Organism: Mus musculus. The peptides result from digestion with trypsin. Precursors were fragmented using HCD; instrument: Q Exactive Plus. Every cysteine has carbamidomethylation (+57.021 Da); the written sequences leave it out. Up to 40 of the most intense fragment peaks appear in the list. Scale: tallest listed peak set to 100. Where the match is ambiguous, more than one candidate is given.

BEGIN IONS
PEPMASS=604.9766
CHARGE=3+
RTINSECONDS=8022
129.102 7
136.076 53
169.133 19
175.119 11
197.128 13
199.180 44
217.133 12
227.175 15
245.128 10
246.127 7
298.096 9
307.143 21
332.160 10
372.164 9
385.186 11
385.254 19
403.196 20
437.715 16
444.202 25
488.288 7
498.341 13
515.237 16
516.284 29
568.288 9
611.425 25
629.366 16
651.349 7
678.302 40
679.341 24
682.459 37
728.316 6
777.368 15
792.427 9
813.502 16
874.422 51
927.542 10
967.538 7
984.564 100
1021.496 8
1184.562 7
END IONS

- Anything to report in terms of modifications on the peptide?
  Negative.

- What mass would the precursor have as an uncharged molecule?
  Evaluating 3 × (m/z − 1.00728) gives 1811.908 Da.

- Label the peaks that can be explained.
  y1-H2O 129.10 | imm. Y 136.08 | y2 307.14 | int(PFS) 332.16 | int(YAH) 372.16 | int(PFSA) 403.20 | y7²⁺ 437.72 | y3 444.20 | a5 488.29 | y4 515.24 | b5 516.28 | int(PVYAH) 568.29 | b6 629.37 | y5 678.30 | int(PFSAIY) 679.34 | int(PVYAHC) 728.32 | y6 777.37 | b7 792.43 | y7 874.42 | y8 1021.50 | y9 1184.56

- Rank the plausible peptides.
  IPFSAIYFPVYAHCK
Confidence: very strong
Close rivals: -

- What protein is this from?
  Electrogenic aspartate/glutamate antiporter SLC25A12, mitochondrial (Slc25a12, Q8BH59), residues 492 to 506.

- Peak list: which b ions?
  b5, b6 and b7.